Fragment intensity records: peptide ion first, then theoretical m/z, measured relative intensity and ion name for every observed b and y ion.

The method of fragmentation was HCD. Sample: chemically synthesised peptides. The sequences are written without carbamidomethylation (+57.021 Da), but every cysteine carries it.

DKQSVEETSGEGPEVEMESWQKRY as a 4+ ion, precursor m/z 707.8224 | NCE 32
-----
182.081	100 "y1"
244.129	30 "b2"
338.182	33 "y2"
372.188	15 "b3"
434.227	13 "y6²⁺"
459.214	18 "b8²⁺"
459.220	18 "b4"
466.277	27 "y3"
527.917	19 "y12³⁺"
558.288	30 "b5"
564.269	25 "y8²⁺"
594.336	42 "y4"
628.790	29 "y9²⁺"
678.324	45 "y10²⁺"
687.331	37 "b6"
742.846	17 "y11²⁺"
780.415	29 "y5"
791.372	59 "y12²⁺"
816.373	18 "b7"
819.883	56 "y13²⁺"
867.447	64 "y6"
884.404	14 "y14²⁺"
912.915	22 "y15²⁺"
956.431	21 "y16²⁺"
996.490	36 "y7"
1127.530	56 "y8"
1256.573	58 "y9"
1355.641	17 "y10"
-----

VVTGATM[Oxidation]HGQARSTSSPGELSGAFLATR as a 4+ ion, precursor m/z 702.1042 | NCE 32
-----
175.119	17 "y1"
199.144	30 "b2"
276.167	12 "y2"
300.192	4 "b3"
304.182	5 "y5²⁺"
347.204	42 "y3"
411.727	2 "y8²⁺"
460.288	43 "y4"
468.269	2 "y9²⁺"
607.356	57 "y5"
609.828	3 "y12²⁺"
613.309	3 "b12²⁺"
656.825	2 "b13²⁺"
676.333	4 "b7"
678.393	24 "y6"
691.001	3 "b21³⁺"
707.349	2 "b14²⁺"
735.415	85 "y7"
750.865	4 "b15²⁺"
794.381	23 "b16²⁺"
813.392	3 "b8"
817.068	3 "y24³⁺"
822.447	94 "y8"
869.758	16 "y26³⁺"
870.414	15 "b9"
871.418	23 "b18²⁺"
935.531	13 "y9"
935.939	100 "b19²⁺"
992.481	14 "b20²⁺"
1100.027	8 "b23²⁺"
1121.595	4 "y11"
-----

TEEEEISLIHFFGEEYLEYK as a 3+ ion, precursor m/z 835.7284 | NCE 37
-----
147.113	36 "y1"
231.098	100 "b2"
310.176	59 "y2"
439.219	15 "y3"
552.303	9 "y4"
715.366	8 "y5"
731.338	13 "y11²⁺"
887.938	6 "y14²⁺"
1030.473	7 "y8"
1177.541	27 "y9"
1324.610	16 "y10"
1461.668	14 "y11"
-----

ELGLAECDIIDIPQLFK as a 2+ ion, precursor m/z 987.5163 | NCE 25
-----
147.113	4 "y1"
243.134	4 "b2"
294.181	10 "y2"
300.155	13 "b3"
407.265	5 "y3"
413.239	7 "b4"
484.277	8 "b5"
535.324	2 "y4"
613.319	9 "b6"
632.377	100 "y5"
681.360	1 "y11²⁺"
745.461	15 "y6"
745.882	1 "y12²⁺"
773.350	4 "b7"
781.400	1 "y13²⁺"
837.942	2 "y14²⁺"
860.488	31 "y7"
866.453	6 "y15²⁺"
888.377	8 "b8"
922.995	2 "y16²⁺"
973.572	29 "y8"
1001.461	10 "b9"
1086.656	8 "y9"
1114.545	8 "b10"
1201.683	16 "y10"
1229.572	12 "b11"
1342.656	14 "b12"
1361.713	24 "y11"
1490.756	22 "y12"
1561.793	22 "y13"
1567.767	1 "b14"
1680.851	1 "b15"
1731.899	5 "y15"
-----

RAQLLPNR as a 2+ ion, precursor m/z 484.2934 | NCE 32
-----
175.119	75 "y1"
228.146	4 "b2"
235.148	2 "b4²⁺"
289.162	2 "y2"
291.690	4 "b5²⁺"
340.216	1 "b6²⁺"
356.204	8 "b3"
386.215	25 "y3"
469.288	32 "b4"
499.299	14 "y4"
582.372	100 "b5"
612.383	14 "y5"
679.425	3 "b6"
740.441	17 "y6"
793.468	42 "b7"
811.478	46 "y7"
-----

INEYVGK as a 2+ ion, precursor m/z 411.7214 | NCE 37
-----
147.113	31 "y1"
204.134	100 "y2"
228.134	11 "b2"
303.203	53 "y3"
466.266	25 "y4"
595.309	8 "y5"
709.352	15 "y6"
-----

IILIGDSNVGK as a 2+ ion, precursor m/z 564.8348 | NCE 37
-----
147.113	2 "y1"
204.134	15 "y2"
227.175	100 "b2"
303.203	12 "y3"
340.259	15 "b3"
395.209	1 "y8²⁺"
417.246	7 "y4"
451.751	1 "y9²⁺"
453.344	1 "b4"
504.278	17 "y5"
619.305	4 "y6"
676.326	33 "y7"
789.410	17 "y8"
902.494	17 "y9"
1015.578	1 "y10"
-----

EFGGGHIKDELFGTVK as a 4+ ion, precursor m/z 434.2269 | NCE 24
-----
147.113	15 "y1"
246.181	4 "y2"
276.163	7 "y5²⁺"
347.229	5 "y3"
404.250	31 "y4"
429.575	5 "y11³⁺"
448.582	4 "y12³⁺"
454.740	5 "y8²⁺"
467.589	11 "y13³⁺"
486.596	100 "y14³⁺"
535.619	8 "y15³⁺"
535.749	2 "b10²⁺"
551.319	22 "y5"
575.329	2 "y10²⁺"
643.859	2 "y11²⁺"
664.403	4 "y6"
672.370	2 "y12²⁺"
729.391	4 "y14²⁺"
794.394	3 "b15²⁺"
-----

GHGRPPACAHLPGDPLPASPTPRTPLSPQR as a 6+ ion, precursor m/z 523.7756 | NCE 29
-----
175.119	3 "y1"
195.088	3 "b2"
200.619	1 "y3²⁺"
244.135	1 "y4²⁺"
303.178	1 "y2"
347.831	1 "b10³⁺"
385.526	1 "b11³⁺"
400.230	4 "y3"
408.210	1 "b4"
417.239	9 "y11³⁺"
436.884	2 "b13³⁺"
446.249	2 "y12³⁺"
452.714	1 "b9²⁺"
475.226	100 "b14³⁺"
487.262	3 "y4"
502.279	23 "y14³⁺"
507.577	32 "b15³⁺"
521.243	14 "b10²⁺"
526.304	22 "y9²⁺"
545.272	12 "b16³⁺"
576.828	6 "y10²⁺"
577.785	19 "b11²⁺"
601.302	2 "b18³⁺"
625.354	54 "y11²⁺"
654.823	1 "b13²⁺"
662.025	1 "y19³⁺"
668.870	28 "y12²⁺"
697.399	1 "y6"
704.389	18 "y13²⁺"
712.336	53 "b14²⁺"
745.406	1 "y21³⁺"
752.915	44 "y14²⁺"
760.862	13 "b15²⁺"
798.447	1 "y7"
817.404	11 "b16²⁺"
857.984	1 "y16²⁺"
904.421	1 "b9"
1041.479	1 "b10"
1154.564	1 "b11"
-----

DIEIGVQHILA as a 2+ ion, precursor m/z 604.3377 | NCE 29
-----
203.139	13 "y2"
229.118	72 "b2"
316.223	1 "y3"
358.161	100 "b3"
425.761	4 "y8²⁺"
446.730	7 "b8²⁺"
453.282	14 "y4"
471.245	11 "b4"
490.282	4 "y9²⁺"
503.272	2 "b9²⁺"
528.266	7 "b5"
559.814	1 "b10²⁺"
581.341	10 "y5"
627.335	2 "b6"
680.409	8 "y6"
737.430	68 "y7"
755.393	1 "b7"
850.515	33 "y8"
892.452	12 "b8"
979.557	30 "y9"
1005.536	20 "b9"
1118.620	1 "b10"
-----

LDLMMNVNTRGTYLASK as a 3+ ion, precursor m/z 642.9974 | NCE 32
-----
147.113	22 "y1"
229.118	49 "b2"
234.145	24 "y2"
305.182	15 "y3"
342.202	23 "b3"
418.266	6 "y4"
555.799	6 "y10²⁺"
605.333	7 "y11²⁺"
662.354	37 "y12²⁺"
727.875	100 "y13²⁺"
739.398	2 "y7"
793.395	76 "y14²⁺"
849.937	46 "y15²⁺"
907.450	30 "y16²⁺"
1110.590	7 "y10"
1209.659	3 "y11"
1323.702	3 "y12"
-----

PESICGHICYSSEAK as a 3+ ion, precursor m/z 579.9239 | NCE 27
-----
147.113	8 "y1"
218.150	17 "y2"
227.103	23 "b2"
314.135	6 "b3"
391.169	13 "b7²⁺"
434.225	2 "y4"
447.711	3 "b8²⁺"
479.221	3 "y8²⁺"
521.257	2 "y5"
527.726	6 "b9²⁺"
547.750	5 "y9²⁺"
576.261	5 "y10²⁺"
652.774	1 "b11²⁺"
656.276	22 "y11²⁺"
684.320	7 "y6"
712.818	10 "y12²⁺"
756.334	100 "y13²⁺"
760.811	5 "b13²⁺"
781.330	8 "b7"
820.856	48 "y14²⁺"
844.351	20 "y7"
957.435	12 "y8"
1151.515	3 "y10"
1311.546	5 "y11"
-----

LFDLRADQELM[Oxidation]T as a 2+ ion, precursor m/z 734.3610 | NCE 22
-----
120.066	1 "y1"
261.160	9 "b2"
267.101	82 "y2"
376.187	8 "b3"
380.185	22 "y3"
480.251	1 "b8²⁺"
489.271	2 "b4"
509.228	6 "y4"
544.772	26 "b9²⁺"
546.771	1 "y9²⁺"
601.314	41 "b10²⁺"
604.285	1 "y10²⁺"
637.286	5 "y5"
645.372	10 "b5"
674.832	100 "b11²⁺"
677.819	2 "y11²⁺"
752.313	2 "y6"
823.350	3 "y7"
831.436	10 "b7"
959.495	14 "b8"
979.451	3 "y8"
1088.537	32 "b9"
1092.535	3 "y9"
1201.621	62 "b10"
1207.562	9 "y10"
1348.657	1 "b11"
1354.631	1 "y11"
-----

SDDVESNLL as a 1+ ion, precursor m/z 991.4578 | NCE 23
-----
245.186	3 "y2"
318.093	3 "b3"
359.229	2 "y3"
417.162	8 "b4"
446.261	7 "y4"
546.204	20 "b5"
575.304	11 "y5"
633.236	11 "b6"
747.279	21 "b7"
860.363	100 "b8"
-----